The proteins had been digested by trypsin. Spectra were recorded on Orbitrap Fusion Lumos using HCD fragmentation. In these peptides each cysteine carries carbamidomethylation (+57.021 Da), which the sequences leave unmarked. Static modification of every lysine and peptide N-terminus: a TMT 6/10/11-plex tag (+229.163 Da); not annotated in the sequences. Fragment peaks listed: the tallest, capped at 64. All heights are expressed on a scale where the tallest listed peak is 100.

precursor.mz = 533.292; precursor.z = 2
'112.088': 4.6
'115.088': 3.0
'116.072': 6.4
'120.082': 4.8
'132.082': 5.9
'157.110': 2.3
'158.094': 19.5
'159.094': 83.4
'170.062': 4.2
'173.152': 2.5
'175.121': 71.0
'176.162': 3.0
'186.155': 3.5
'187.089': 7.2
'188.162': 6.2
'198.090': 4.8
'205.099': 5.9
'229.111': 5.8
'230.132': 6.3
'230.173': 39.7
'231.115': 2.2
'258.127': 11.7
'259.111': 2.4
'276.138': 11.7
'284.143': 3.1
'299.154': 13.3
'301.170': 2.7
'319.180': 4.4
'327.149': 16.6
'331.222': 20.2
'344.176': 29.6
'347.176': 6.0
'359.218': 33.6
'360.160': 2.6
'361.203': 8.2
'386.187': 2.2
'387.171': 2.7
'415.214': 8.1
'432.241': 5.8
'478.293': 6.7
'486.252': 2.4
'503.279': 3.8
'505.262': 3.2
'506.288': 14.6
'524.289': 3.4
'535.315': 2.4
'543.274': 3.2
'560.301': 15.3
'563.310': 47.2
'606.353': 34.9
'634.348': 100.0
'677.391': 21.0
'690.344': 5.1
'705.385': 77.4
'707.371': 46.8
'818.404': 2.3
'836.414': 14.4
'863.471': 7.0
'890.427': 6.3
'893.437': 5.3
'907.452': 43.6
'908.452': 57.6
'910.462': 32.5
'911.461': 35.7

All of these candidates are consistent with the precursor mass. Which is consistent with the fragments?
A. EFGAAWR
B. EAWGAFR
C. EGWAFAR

(A)
b and y ions matched: 11 for A, 3 for B and 3 for C.

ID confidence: 99%
Assignments: 112.088 (imm. R-NH3), 120.082 (imm. F), 157.110 (y1-H2O), 158.094 (y1-NH3), 159.094 (imm. W), 175.121 (y1), 205.099 (int(FG)), 230.132 (int(AW-CO)), 230.173 (intact tag), 258.127 (int(AW)), 276.138 (int(FGA)), 331.222 (a1), 344.176 (y2-NH3), 347.176 (int(FGAA)), 359.218 (b1), 361.203 (y2), 386.187 (int(GAAW)), 415.214 (y3-NH3), 432.241 (y3), 478.293 (a2), 486.252 (y4-NH3), 503.279 (y4), 506.288 (b2), 524.289 (prec-H2O²⁺), 535.315 (a3), 543.274 (y5-NH3), 560.301 (y5), 563.310 (b3), 606.353 (a4), 634.348 (b4), 677.391 (a5), 690.344 (y6-NH3), 705.385 (b5), 707.371 (y6)